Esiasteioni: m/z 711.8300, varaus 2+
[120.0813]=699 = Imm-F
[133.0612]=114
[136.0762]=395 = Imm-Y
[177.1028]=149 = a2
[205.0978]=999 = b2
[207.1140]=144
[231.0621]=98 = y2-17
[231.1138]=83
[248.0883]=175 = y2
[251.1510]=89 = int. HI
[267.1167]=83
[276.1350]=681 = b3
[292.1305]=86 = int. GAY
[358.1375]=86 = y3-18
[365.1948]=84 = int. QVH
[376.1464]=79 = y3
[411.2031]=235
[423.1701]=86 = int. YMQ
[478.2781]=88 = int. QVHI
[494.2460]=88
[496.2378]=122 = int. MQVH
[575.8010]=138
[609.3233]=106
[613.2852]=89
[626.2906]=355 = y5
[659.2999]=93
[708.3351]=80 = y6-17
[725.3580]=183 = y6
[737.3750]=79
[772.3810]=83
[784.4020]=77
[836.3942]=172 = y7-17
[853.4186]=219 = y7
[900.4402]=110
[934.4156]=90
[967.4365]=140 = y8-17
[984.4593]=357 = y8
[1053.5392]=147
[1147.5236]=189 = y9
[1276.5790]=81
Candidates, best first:
1. FGAYMQVHIQND (almost certain)
PTMs: none
Calculated mass: 1421.6398 Da
Backbone bonds with an ion: 8 of 11
Protein: D-aminoacyl-tRNA deacylase 1 (DTD1, Q8TEA8)
Protein positions: 127-138

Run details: Sample origin: Homo sapiens. MS2 fragmentation method: HCD.